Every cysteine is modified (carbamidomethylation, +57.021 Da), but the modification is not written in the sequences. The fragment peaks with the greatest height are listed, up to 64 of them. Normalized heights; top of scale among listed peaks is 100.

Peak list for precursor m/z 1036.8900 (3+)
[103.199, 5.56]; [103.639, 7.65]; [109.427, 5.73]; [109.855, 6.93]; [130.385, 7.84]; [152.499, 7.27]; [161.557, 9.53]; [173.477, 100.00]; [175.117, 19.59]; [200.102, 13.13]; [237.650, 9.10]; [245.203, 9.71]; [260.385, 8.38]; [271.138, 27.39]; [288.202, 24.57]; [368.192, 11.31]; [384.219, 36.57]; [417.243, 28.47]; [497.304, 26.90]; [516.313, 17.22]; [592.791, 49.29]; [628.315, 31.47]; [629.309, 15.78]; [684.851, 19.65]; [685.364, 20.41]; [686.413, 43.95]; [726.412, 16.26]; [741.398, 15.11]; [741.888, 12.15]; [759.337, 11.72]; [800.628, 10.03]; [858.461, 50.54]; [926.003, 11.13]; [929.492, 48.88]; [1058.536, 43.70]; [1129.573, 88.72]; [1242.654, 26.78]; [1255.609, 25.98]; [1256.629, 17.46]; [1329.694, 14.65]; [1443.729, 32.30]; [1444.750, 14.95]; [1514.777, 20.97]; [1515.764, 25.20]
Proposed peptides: {"QAAIISAAGDSQAALLIANSLAEAGDGLVELR": "firm"}
Modified residues: none | Calculated mass: 3107.6463 Da | Share of listed intensity explained: 58% | Bond coverage: 19 of 31 | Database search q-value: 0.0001 | Observed mass: 3107.648 Da
Labelled peaks: 175.117 (y1); 200.102 (b2); 271.138 (b3); 288.202 (y2); 384.219 (b4); 417.243 (y3); 497.304 (b5); 516.313 (y4); 686.413 (y6); 726.412 (b8); 858.461 (y8); 929.492 (y9); 1058.536 (y10); 1129.573 (y11); 1242.654 (y12); 1255.609 (b14); 1329.694 (y13); 1443.729 (y14); 1514.777 (y15)

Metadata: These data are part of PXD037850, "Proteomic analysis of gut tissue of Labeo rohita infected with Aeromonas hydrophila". Biological source: Labeo rohita. Conditions of this sample: material: intestine tissue; treatment: vehicle (PBS injection); time: 48 hours post infection. enzyme=trypsin. Fragmentation was carried out by HCD, with Orbitrap Fusion as the instrument.